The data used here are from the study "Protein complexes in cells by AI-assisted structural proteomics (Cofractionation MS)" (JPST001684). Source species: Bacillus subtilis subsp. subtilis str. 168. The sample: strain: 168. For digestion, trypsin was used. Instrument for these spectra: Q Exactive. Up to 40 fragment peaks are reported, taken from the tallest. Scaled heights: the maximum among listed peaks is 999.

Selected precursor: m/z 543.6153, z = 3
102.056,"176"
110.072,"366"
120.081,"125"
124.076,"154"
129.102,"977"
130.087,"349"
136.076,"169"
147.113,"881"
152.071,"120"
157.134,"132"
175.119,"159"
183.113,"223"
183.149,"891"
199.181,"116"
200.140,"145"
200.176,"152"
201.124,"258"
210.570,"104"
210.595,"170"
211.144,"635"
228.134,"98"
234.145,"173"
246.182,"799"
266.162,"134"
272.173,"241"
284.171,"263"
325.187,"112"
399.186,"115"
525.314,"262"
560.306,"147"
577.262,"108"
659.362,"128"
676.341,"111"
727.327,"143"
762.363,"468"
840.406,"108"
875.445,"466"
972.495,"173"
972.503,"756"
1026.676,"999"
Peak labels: y1 (147.113); y2 (284.171); y5 (525.314); b5 (577.262); b6 (676.341); y1-H2O (129.102); y1-NH3 (130.087); y2-H2O (266.162); imm. E (102.056); imm. H (110.072)
Rank 1: KTAM[Oxidation]EVEADIAGIHK
Confidence: probable
Molecular formula: C69H117N19O24S
Error: +0.1 ppm
Intensity explained: 30%
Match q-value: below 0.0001
Source protein: Uncharacterized protein YnbB (ynbB, P94479)
Protein positions: 13-27
Residues whose order the peaks leave open: K1-E5, E7-I10, A11-I13